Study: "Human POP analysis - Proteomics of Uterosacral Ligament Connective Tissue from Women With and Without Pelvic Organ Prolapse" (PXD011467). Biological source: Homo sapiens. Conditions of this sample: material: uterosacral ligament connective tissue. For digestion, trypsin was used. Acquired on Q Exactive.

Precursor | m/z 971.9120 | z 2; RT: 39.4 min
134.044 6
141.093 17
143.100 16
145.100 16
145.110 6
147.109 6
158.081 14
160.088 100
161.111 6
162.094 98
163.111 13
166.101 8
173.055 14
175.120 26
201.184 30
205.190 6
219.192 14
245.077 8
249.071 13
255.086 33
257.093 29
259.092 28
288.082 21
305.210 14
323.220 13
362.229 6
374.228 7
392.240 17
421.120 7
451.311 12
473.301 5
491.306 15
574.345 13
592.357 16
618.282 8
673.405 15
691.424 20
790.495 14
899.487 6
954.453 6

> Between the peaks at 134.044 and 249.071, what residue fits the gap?
Subtraction gives 115.027, which matches the residue mass of aspartate (D) (115.027).

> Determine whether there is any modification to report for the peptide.
Yep: an iTRAQ 8-plex tag on the N-terminus.

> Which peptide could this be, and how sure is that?
(itraq8)-SVTVVEDDEDEDGDD
Estimated probability: 99%

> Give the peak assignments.
134.044 (y1), 249.071 (y2), 288.082 (y3-H2O), 305.210 (whole tag), 392.240 (b1), 421.120 (y4), 473.301 (b2-H2O), 491.306 (b2), 574.345 (b3-H2O), 592.357 (b3), 691.424 (b4), 790.495 (b5)

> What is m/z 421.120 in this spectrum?
It is y4 at m/z 421.120: the last 4 residues (DGDD), charge 1+.

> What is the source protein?
Prelamin-A/C (LMNA, P02545), residues 546 to 560.

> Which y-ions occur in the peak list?
y1, y2 and y4.

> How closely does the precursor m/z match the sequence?
With a calculated m/z of 971.9132, the error comes to -1.2 ppm.